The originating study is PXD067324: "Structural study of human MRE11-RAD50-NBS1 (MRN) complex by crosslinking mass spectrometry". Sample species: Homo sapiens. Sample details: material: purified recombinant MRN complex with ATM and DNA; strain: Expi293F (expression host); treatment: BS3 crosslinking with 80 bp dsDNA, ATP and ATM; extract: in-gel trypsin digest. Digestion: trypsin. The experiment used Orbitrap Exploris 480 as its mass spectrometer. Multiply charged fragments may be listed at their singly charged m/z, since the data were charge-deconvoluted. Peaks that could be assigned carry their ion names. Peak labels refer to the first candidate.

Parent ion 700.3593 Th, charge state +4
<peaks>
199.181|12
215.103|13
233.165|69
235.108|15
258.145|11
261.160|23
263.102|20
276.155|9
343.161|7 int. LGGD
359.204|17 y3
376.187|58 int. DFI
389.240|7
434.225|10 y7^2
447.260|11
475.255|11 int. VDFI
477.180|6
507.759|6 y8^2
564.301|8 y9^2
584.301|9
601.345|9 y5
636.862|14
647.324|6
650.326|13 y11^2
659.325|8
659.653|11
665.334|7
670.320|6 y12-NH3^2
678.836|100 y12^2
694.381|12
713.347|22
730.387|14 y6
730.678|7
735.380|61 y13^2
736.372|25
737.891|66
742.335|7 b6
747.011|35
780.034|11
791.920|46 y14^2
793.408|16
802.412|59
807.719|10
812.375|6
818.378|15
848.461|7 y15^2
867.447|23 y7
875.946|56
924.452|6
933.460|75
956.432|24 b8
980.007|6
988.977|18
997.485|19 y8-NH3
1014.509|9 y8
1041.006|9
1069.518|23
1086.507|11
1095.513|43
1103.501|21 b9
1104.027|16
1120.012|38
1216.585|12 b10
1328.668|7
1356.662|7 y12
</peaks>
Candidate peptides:
* LAQENE[+57.0215]VDFILLGGDLFHENKPSR - 0.25
* LAQE[+57.0215]NEVDFILLGGDLFHENKPSR - 0.25
* [+57.0215]-LAQENEVDFILLGGDLFHENKPSR - 0.20
Too few site-determining ions to place the modification firmly.